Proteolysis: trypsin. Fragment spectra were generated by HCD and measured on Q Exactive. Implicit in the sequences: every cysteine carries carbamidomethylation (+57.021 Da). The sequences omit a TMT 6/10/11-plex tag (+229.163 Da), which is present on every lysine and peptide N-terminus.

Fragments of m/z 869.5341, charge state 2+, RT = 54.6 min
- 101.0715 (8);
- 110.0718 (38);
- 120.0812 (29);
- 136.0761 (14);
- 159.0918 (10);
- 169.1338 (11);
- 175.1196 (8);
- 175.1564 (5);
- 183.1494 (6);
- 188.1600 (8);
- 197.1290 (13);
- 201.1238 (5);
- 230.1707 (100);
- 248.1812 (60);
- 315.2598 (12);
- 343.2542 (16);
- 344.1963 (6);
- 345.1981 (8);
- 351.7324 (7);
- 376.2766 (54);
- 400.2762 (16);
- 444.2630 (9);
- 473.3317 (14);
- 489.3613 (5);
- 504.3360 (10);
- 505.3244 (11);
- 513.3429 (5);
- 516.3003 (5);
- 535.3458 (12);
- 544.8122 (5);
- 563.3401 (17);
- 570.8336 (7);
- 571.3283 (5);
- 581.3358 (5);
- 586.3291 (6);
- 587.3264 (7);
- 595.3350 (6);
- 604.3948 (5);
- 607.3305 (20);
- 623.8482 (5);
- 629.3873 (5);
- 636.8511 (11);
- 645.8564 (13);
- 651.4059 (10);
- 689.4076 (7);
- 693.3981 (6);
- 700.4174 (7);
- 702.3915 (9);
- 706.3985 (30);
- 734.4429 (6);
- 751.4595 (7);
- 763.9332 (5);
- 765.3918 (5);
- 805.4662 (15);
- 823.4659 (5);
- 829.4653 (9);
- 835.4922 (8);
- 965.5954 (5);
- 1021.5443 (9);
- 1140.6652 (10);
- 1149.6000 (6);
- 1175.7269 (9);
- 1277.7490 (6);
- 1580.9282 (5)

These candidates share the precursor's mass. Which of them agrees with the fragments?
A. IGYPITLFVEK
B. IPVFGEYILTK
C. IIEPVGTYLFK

A, sequence IGYPITLFVEK.

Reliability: 0.99
Fragment ions:
  376.2766 y1
  505.3244 y2
  604.3948 y3
  751.4595 y4
  965.5954 y6
  1175.7269 y8
  343.2542 b1
  400.2762 b2
  563.3401 b3
  734.4429 y4-NH3
  689.4076 y10-H2O++
  315.2598 a1
  535.3458 a3
  120.0812 immonium F
  136.0761 immonium Y
  230.1707 cleaved tag